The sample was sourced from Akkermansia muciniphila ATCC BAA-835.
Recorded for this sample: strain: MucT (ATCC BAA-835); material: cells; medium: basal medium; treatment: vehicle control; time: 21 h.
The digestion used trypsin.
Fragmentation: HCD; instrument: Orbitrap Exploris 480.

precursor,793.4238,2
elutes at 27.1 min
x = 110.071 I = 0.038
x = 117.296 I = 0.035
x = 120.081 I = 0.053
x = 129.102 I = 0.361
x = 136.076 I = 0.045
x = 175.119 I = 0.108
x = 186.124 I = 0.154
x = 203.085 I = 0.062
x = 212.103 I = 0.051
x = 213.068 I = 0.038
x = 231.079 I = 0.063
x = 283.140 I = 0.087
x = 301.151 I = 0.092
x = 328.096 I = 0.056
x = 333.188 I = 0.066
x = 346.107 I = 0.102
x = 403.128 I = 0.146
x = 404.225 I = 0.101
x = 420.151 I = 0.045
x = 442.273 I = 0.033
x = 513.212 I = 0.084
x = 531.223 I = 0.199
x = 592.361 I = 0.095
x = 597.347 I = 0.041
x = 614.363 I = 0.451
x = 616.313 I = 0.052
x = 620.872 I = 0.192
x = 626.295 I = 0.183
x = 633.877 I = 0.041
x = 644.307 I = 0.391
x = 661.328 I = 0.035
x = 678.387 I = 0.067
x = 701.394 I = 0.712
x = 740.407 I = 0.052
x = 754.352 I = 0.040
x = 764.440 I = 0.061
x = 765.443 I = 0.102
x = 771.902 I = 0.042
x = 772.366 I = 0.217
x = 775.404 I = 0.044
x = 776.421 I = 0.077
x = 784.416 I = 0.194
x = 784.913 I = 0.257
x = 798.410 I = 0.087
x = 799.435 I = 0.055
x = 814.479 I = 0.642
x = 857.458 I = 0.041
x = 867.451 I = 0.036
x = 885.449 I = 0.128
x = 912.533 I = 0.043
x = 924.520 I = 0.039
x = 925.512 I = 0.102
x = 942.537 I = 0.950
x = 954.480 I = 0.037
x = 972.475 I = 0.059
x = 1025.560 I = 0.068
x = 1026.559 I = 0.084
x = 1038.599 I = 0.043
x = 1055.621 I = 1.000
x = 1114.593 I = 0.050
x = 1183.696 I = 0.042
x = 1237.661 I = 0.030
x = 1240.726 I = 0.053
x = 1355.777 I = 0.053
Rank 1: [+26.0157]-CTDGKLQLSPIAGTR - good, 85%
Modifications: an acetaldehyde adduct on the N-terminus
Monoisotopic mass: 1584.8294 Da
Mass error: +2.3 ppm
Explained intensity: 80%
Organism: Akkermansia muciniphila
Measured neutral mass: 1584.833 Da
Fragment matches: y1 175.119, internal-GK 186.124, a2 203.085, b2-H2O 213.068, b2 231.079, internal-DGK 301.151, b3-H2O 328.096, y3 333.188, b3 346.107, b4 403.128, y4 404.225, b5-H2O 513.212, b5 531.223, y11(2+) 592.361, y6 614.363, a6 616.313, y12(2+) 620.872, b6-H2O 626.295, b6 644.307, y13(2+) 678.387, y7 701.394, b7-H2O 754.352, b7 772.366, prec-H2O(2+) 784.416, prec-NH3(2+) 784.913, y8 814.479, a8 857.458, b8 885.449, y9-H2O 924.520, y9-NH3 925.512, y9 942.537, b9-H2O 954.480, b9 972.475, y10-NH3 1038.599, y10 1055.621, y12 1240.726